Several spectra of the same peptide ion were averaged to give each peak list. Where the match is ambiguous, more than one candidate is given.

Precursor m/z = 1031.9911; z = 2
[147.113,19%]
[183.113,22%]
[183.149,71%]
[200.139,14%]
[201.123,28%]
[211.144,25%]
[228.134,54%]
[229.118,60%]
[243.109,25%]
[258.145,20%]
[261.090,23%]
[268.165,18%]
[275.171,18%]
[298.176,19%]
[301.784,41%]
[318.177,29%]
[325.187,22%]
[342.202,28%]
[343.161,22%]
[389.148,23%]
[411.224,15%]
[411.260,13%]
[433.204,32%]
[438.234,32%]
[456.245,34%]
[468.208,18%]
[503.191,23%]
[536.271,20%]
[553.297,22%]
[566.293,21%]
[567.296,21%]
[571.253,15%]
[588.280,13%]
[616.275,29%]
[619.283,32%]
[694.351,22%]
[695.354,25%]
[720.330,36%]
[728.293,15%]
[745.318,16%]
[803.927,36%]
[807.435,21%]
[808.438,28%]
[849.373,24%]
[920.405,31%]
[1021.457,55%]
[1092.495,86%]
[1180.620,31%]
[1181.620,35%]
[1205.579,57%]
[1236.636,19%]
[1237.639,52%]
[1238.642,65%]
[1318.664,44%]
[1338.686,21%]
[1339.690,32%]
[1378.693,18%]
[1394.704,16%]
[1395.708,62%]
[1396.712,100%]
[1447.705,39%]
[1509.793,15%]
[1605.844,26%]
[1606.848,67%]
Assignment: MEQNLELLATAETWDNGK
Probability: 0.99
Calculated monoisotopic mass: 2061.9677 Da | Explained intensity: 31% | Bond coverage: 15 of 17 | From protein: Aldehyde dehydrogenase B (aldB, P37685) | Taxon: Escherichia coli
Ions assigned: [(147.11, "y1"), (318.18, "y3"), (433.20, "y4"), (619.28, "y5"), (720.33, "y6"), (849.37, "y7"), (920.41, "y8"), (1021.46, "y9"), (1092.50, "y10"), (1205.58, "y11"), (1318.66, "y12"), (1447.71, "y13"), (261.09, "b2"), (389.15, "b3"), (503.19, "b4"), (616.28, "b5"), (745.32, "b6"), (728.29, "b6-NH3"), (588.28, "a5")]

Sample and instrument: The sample derives from Escherichia coli. Fragmentation mode: HCD.